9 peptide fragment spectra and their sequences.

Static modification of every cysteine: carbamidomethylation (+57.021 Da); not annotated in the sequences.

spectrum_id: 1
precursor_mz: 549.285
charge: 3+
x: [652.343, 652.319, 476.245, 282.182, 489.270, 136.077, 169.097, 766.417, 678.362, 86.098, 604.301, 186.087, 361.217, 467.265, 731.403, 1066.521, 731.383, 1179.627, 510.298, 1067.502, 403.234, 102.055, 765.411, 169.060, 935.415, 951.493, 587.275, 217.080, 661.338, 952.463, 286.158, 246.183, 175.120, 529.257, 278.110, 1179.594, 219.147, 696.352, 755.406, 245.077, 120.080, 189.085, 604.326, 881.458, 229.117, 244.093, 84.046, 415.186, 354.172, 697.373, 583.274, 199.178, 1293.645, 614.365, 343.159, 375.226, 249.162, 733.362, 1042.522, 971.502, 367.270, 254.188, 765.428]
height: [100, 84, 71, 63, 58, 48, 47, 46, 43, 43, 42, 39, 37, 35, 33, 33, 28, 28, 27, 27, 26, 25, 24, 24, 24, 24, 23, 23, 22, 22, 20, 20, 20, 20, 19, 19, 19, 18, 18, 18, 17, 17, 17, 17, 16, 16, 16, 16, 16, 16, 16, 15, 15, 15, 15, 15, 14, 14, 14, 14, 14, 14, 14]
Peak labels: 84.046 is imm E-H2O, 86.098 is imm L/I, 102.055 is imm E, 136.077 is imm Y, 169.060 is b2-NH3, 186.087 is b2, 246.183 is y2, 282.182 is int PAI, 354.172 is b4, 375.226 is y3, 415.186 is int IDGE, 467.265 is b5, 476.245 is y8++, 489.270 is y4, 510.298 is int PAIID, 652.319 is y5, 678.362 is b7-NH3, 765.411 is y6, 881.458 is b9, 951.493 is y8, 1066.521 is y9, 1179.594 is y10
Sequence: GQPAIIDGELYNEVK (confidence 99%)

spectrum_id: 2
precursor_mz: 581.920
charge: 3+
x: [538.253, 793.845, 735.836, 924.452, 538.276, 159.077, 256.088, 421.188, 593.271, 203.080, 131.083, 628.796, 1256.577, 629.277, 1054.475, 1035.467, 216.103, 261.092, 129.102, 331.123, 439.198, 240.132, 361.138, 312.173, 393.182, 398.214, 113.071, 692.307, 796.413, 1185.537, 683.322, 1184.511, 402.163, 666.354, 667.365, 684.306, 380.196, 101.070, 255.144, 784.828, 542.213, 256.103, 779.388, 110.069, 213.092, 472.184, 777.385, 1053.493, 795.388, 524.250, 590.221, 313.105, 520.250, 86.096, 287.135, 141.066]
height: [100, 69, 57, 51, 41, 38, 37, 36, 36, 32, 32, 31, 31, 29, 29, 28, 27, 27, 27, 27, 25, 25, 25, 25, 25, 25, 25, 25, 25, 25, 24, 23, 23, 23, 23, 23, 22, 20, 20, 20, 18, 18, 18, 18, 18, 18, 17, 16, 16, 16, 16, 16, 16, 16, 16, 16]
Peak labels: 101.070 is imm Q, 110.069 is imm H, 131.083 is a2, 141.066 is b2-H2O, 159.077 is b2, 255.144 is y2, 256.088 is b3-H2O, 261.092 is int ME, 287.135 is int SQA, 312.173 is y3, 331.123 is int DSQ, 361.138 is b4, 402.163 is int DSQA, 520.250 is y5-H2O, 538.253 is y5, 542.213 is b6-H2O, 666.354 is y6, 683.322 is y12-H2O++, 692.307 is y12++, 735.836 is y13++, 777.385 is y7-H2O, 784.828 is y14-NH3++, 795.388 is y7, 924.452 is y8, 1035.467 is y9-H2O, 1053.493 is y9, 1184.511 is y10
Sequence: GTDSQAMEEEKPEGHV (confidence 99%)

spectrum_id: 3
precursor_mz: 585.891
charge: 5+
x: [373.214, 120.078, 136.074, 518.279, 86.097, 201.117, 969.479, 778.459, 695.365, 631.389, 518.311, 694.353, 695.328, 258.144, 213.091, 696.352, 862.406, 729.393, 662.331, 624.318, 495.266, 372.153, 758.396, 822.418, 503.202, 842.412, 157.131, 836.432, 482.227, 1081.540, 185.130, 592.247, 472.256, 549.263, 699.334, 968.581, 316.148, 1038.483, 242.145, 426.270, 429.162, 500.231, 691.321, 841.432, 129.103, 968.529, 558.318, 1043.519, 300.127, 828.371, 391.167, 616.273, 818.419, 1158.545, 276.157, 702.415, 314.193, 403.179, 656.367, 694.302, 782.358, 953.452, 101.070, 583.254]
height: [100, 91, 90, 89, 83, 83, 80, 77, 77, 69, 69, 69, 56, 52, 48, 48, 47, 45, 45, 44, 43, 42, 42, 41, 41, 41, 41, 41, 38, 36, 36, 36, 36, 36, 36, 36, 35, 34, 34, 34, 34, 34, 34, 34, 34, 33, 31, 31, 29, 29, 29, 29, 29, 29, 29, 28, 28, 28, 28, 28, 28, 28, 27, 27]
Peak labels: 86.097 is imm L/I, 101.070 is a1, 120.078 is imm F, 242.145 is b2, 592.247 is y4, 662.331 is y11++, 691.321 is y5, 818.419 is b8-H2O, 828.371 is y6, 836.432 is b8
Sequence: QIHEGASLPFFEVFVDAPLHVCEQR (confidence 90%)

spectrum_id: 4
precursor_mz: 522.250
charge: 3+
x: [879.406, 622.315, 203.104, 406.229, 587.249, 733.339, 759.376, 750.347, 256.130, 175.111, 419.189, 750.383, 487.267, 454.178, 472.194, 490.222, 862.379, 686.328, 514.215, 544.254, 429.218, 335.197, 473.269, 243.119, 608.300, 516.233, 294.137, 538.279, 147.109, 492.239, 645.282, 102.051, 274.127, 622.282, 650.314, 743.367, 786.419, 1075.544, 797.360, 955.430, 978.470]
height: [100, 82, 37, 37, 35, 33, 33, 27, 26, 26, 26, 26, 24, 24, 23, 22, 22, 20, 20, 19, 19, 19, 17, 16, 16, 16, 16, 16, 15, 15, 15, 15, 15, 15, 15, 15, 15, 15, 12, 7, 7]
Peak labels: 175.111 is a2, 203.104 is b2, 256.130 is b3-H2O, 335.197 is y3, 406.229 is y4, 490.222 is b5, 538.279 is y10++, 622.315 is y6, 686.328 is b7, 733.339 is y7-NH3, 797.360 is b8-H2O, 862.379 is y8-NH3, 879.406 is y8, 978.470 is y9, 1075.544 is y10
Sequence: TTASEPVEQSEATSK (confidence 99%)

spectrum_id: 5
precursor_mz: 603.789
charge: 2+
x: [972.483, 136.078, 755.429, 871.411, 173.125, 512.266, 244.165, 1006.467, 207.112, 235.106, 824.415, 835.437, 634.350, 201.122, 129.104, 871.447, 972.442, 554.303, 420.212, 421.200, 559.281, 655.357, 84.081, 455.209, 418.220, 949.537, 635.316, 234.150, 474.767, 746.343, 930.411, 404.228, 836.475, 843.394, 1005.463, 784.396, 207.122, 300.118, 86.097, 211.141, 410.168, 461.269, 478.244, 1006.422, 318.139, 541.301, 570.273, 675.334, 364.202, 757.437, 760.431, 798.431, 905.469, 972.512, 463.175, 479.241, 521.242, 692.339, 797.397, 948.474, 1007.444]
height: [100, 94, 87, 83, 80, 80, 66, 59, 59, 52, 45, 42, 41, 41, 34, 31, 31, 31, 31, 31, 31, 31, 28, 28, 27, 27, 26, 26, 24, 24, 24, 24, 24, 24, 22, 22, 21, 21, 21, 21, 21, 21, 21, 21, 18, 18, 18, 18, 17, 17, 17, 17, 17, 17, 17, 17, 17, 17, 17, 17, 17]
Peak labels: 84.081 is imm K-NH3, 86.097 is imm L/I, 129.104 is y1-H2O, 136.078 is imm Y, 207.112 is a2, 235.106 is b2, 318.139 is b3-H2O, 554.303 is y4, 655.357 is y5, 784.396 is y6, 871.411 is y7, 972.483 is y8
Sequence: AYTSETYLMK (confidence 99%)

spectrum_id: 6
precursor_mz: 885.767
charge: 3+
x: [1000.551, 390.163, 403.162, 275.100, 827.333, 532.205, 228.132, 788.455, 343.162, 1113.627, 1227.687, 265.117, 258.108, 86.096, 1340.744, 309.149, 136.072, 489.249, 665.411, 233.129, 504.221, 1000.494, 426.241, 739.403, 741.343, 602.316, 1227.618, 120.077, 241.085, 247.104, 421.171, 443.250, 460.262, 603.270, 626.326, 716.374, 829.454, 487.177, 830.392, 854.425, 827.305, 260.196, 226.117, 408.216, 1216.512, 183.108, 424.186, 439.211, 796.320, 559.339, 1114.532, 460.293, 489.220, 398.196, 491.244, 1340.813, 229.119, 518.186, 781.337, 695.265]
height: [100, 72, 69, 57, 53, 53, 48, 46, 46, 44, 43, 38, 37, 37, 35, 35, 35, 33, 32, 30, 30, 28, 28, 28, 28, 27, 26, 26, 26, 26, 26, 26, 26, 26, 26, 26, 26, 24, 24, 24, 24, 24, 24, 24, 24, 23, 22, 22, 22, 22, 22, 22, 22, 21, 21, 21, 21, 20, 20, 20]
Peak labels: 86.096 is imm L/I, 226.117 is int PGA, 260.196 is y2, 265.117 is a2, 275.100 is b2-H2O, 343.162 is int NLD, 390.163 is int PYE, 403.162 is b3-H2O, 421.171 is b3, 443.250 is y9++, 532.205 is b4-H2O, 559.339 is y5, 602.316 is int PYEVL, 695.265 is b5-H2O, 788.455 is y8, 827.333 is b6, 1113.627 is y11, 1340.744 is y13
Sequence: EYQEYNPYEVLNLDPGATVAEIK (confidence 90%)

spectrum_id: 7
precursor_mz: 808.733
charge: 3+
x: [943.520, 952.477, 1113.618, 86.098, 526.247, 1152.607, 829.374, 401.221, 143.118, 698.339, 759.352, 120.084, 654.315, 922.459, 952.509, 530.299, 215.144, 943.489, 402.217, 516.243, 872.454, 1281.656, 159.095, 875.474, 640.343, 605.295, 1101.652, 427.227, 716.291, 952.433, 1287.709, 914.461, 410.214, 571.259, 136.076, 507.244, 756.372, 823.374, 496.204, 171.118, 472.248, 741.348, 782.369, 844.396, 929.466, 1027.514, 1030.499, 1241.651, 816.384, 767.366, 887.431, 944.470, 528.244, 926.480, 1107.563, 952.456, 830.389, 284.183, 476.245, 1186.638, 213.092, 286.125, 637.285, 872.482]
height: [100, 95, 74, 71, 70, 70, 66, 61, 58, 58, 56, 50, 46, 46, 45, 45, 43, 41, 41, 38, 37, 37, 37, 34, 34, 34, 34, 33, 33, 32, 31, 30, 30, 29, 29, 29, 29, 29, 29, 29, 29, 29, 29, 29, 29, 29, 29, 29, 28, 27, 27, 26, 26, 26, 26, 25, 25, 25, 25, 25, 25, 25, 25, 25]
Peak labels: 86.098 is imm L/I, 136.076 is imm Y, 159.095 is imm W, 215.144 is b2, 472.248 is b4, 526.247 is y4, 637.285 is y5-NH3, 640.343 is b6-H2O, 654.315 is y5, 698.339 is b7-NH3, 782.369 is y6, 844.396 is b8, 952.477 is y8, 1030.499 is b9, 1152.607 is y10, 1281.656 is y11
Sequence: TLEQSVGEWLESIGLQQYESK (confidence 90%)

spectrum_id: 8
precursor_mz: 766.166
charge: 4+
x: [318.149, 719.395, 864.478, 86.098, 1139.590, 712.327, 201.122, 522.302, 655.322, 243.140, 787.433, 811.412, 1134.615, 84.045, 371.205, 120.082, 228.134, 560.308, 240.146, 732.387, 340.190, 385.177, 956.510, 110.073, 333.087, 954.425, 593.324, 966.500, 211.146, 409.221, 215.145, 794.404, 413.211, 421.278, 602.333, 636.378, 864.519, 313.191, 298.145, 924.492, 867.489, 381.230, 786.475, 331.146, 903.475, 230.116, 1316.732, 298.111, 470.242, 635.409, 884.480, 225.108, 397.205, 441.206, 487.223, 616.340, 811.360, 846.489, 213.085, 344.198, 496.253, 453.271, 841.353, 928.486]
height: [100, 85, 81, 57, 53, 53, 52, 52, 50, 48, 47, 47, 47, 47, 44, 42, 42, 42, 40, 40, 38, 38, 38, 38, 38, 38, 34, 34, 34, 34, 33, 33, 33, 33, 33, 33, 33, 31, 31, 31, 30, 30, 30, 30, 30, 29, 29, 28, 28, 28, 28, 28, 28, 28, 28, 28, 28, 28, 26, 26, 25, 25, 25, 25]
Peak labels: 84.045 is imm E-H2O, 86.098 is imm L/I, 110.073 is imm H, 397.205 is y3, 409.221 is b4, 421.278 is int PPII, 453.271 is int PIEI, 522.302 is b5, 593.324 is b11-H2O++, 602.333 is b11++, 616.340 is y11++, 712.327 is y6, 846.489 is b8-H2O, 864.478 is b8, 1134.615 is y10, 1316.732 is b12
Sequence: ALSHILQTPIEIIQADSPPIIVGEEYSK (confidence 90%)

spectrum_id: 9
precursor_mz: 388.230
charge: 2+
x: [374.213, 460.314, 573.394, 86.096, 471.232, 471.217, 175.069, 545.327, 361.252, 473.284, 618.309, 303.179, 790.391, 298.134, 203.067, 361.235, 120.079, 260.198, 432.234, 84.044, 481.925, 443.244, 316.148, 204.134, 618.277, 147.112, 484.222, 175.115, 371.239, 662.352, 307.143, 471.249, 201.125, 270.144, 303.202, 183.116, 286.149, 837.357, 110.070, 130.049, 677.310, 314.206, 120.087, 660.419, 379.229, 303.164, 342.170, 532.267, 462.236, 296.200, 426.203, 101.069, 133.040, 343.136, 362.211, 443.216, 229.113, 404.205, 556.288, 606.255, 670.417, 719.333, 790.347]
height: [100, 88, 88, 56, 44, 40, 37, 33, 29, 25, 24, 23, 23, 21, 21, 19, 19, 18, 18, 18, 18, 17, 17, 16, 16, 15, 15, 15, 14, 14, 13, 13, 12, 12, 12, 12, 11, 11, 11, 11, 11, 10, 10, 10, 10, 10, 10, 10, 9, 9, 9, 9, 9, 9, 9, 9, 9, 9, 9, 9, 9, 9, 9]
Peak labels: 86.096 is imm L/I, 147.112 is y1, 175.069 is a2, 203.067 is b2, 260.198 is y2, 298.134 is b3-H2O, 314.206 is int LVT, 316.148 is b3, 379.229 is parent-H2O++, 460.314 is y4, 573.394 is y5, 660.419 is y6
Sequence: DSLVTLK (confidence 90%)

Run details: Sample species: Homo sapiens. Tryptic peptides from 4 µg cell lysate, injected onto 2 m monolithic silica C18 capillary column (100 µm i.d.), 8 h gradient at 500 nL/min, TripleTOF 5600. Protein digestion was performed with trypsin. Instrument used: TripleTOF 5600.